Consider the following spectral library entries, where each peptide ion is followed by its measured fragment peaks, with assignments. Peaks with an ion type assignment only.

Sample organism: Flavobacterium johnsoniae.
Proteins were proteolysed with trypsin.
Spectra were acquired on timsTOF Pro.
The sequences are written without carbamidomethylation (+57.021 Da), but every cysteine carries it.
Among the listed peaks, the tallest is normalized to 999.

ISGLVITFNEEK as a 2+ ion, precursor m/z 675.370
240.133 = 109 (b3-18)
258.142 = 62 (b3)
343.234 = 268 (a4)
357.215 = 174 (int SGLV)
371.227 = 158 (b4)
442.304 = 106 (a5)
452.290 = 27 (b5-18)
470.299 = 134 (b5)
519.245 = 145 (y4)
583.380 = 40 (b6)
649.295 = 30 (y5-17)
666.308 = 181 (y5)
767.359 = 529 (y6)
880.442 = 999 (y7)
979.510 = 460 (y8)
1149.613 = 212 (y10)
1236.659 = 79 (y11)
How sure: 99%

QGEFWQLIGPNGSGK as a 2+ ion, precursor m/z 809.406
315.131 = 74 (b3)
462.203 = 91 (b4)
559.283 = 243 (y6)
616.304 = 999 (y7)
631.252 = 117 (b5-17)
711.379 = 73 (y8-18)
729.393 = 393 (y8)
759.316 = 145 (b6-17)
776.342 = 105 (b6)
842.475 = 323 (y9)
872.396 = 150 (b7-17)
889.413 = 122 (b7)
970.542 = 393 (y10)
985.484 = 55 (b8-17)
1002.504 = 142 (b8)
1059.505 = 86 (b9)
1156.597 = 82 (b10)
1303.682 = 42 (y12)
1617.809 = 625 (parent)
How sure: 99%

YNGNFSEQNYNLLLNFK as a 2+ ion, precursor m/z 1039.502
294.180 = 284 (y2)
408.227 = 754 (y3)
432.152 = 555 (b4-17)
521.307 = 938 (y4)
579.225 = 999 (b5-17)
634.402 = 576 (y5)
666.243 = 308 (b6-17)
861.529 = 597 (y7)
1024.584 = 149 (y8)
1037.399 = 204 (b9-17)
1138.628 = 146 (y9)
1266.688 = 469 (y10)
1395.739 = 128 (y11)
1396.742 = 192 (y11+i)
How sure: 99%

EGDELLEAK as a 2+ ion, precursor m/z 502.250
218.149 = 164 (y2)
245.076 = 103 (int DE)
284.090 = 204 (b3-18)
329.183 = 306 (y3-18)
347.193 = 347 (y3)
413.132 = 528 (b4-18)
460.279 = 909 (y4)
526.216 = 213 (b5-18)
573.361 = 999 (y5)
639.297 = 84 (b6-18)
684.393 = 379 (y6-18)
702.400 = 441 (y6)
817.428 = 155 (y7)
874.453 = 73 (y8)
How sure: 99%

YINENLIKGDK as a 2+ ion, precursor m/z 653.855
244.092 = 46 (int NE)
249.161 = 150 (a2)
277.155 = 51 (b2)
301.152 = 35 (y3-18)
319.163 = 77 (y3)
391.197 = 41 (b3)
429.238 = 21 (y4-18)
447.258 = 108 (y4)
471.219 = 41 (int INEN)
520.241 = 36 (b4)
560.338 = 143 (y5)
673.419 = 83 (y6)
730.339 = 45 (b6-17)
747.367 = 64 (b6)
770.438 = 28 (y7-17)
787.471 = 135 (y7)
916.505 = 144 (y8)
1012.542 = 24 (y9-18)
1013.514 = 149 (y9-17)
1030.552 = 967 (y9)
1143.634 = 175 (y10)
1306.701 = 999 (parent)
How sure: 99%